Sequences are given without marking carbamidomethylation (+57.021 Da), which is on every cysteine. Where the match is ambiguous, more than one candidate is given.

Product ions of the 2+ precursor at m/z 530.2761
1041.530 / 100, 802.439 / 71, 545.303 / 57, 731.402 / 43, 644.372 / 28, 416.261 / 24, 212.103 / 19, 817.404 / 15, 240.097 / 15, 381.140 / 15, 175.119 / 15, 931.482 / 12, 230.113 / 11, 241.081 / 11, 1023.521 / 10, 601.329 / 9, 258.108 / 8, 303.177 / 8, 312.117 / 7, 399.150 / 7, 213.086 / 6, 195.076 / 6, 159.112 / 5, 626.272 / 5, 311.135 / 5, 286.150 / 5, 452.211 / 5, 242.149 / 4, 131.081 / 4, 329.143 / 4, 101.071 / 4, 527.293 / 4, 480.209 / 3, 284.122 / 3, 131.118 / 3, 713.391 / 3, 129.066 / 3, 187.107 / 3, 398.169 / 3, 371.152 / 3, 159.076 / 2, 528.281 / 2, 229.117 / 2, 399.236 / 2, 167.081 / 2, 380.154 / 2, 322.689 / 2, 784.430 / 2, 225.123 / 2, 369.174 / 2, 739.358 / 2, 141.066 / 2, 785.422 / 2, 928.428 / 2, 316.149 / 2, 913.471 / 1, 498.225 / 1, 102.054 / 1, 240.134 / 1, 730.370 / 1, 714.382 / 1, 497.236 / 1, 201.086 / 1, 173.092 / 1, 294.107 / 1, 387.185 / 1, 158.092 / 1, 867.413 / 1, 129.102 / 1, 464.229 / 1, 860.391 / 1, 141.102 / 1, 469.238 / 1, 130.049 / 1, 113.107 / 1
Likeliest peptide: QEEKELQR
Assignment confidence: almost certain
Modified residues: none | Calculated monoisotopic mass: 1058.5356 Da | Precursor mass error: +1.9 ppm | Matched intensity: 44% | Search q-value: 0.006 | Precursor neutral mass: 1058.538 Da | Order taken from the database: E3-K4
Explained peaks: 101.07: a1, 102.05: immonium E, 158.09: y1-NH3, 175.12: y1, 230.11: a2, 240.10: b2-H2O, 241.08: b2-NH3, 242.15: int. LQ, 258.11: b2, 286.15: y2-NH3, 303.18: y2, 369.17: int. EEK-H2O, 387.19: int. EEK, 399.24: y3-NH3, 416.26: y3, 497.24: b4-H2O, 527.29: y4-H2O, 528.28: y4-NH3, 545.30: y4, 626.27: b5-H2O, 739.36: b6-H2O, 784.43: y6-H2O, 802.44: y6, 867.41: b7-H2O, 913.47: y7-H2O, 931.48: y7

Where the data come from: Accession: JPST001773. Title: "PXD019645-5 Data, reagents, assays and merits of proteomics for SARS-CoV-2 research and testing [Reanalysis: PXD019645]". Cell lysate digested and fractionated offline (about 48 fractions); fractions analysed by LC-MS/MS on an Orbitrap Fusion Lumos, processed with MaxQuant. Digestion of the proteins employed trypsin. Analysis was carried out on Orbitrap Fusion Lumos.